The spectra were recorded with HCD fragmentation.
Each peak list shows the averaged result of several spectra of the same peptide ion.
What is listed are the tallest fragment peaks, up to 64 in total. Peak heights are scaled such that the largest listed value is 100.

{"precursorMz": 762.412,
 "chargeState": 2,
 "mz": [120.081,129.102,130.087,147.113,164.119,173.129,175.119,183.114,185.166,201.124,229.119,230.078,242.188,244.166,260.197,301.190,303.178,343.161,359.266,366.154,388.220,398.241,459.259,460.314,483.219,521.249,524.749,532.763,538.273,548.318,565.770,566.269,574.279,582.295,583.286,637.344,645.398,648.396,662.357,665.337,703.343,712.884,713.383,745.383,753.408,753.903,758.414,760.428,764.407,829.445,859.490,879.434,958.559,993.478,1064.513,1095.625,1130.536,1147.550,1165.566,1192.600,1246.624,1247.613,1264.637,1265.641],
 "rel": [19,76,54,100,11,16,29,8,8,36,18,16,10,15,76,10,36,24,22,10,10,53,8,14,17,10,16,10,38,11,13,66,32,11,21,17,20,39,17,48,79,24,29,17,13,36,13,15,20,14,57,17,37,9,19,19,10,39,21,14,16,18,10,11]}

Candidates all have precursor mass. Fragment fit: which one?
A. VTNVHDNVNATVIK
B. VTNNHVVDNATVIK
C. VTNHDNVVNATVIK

Option B. Per candidate, the matched b and y ions number 15 for A, 23 for B and 15 for C.

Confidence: 99%
Assigned peaks:
ion	m/z
y1	147.113
y2	260.197
y3	359.266
y4	460.314
y6	645.398
y7	760.428
y8	859.490
y9	958.559
y10	1095.625
y10++	548.318
y12++	662.357
y13++	712.884
b2	201.124
b5	566.269
b6	665.337
b7	764.407
b8	879.434
b9	993.478
b10	1064.513
b10++	532.763
b11	1165.566
b11++	583.286
b12	1264.637
y1-H2O	129.102
y1-NH3	130.087
y2-H2O	242.188
b2-H2O	183.114
b11-H2O	1147.550
b11-H2O++	574.279
b12-H2O	1246.624
b12-NH3	1247.613
a2	173.129
a5	538.273
a6	637.344
p-H2O++	753.408
p-NH3++	753.903
internal-DN	230.078
internal-NNH	366.154
y13++ M+1	713.383
b12 M+1	1265.641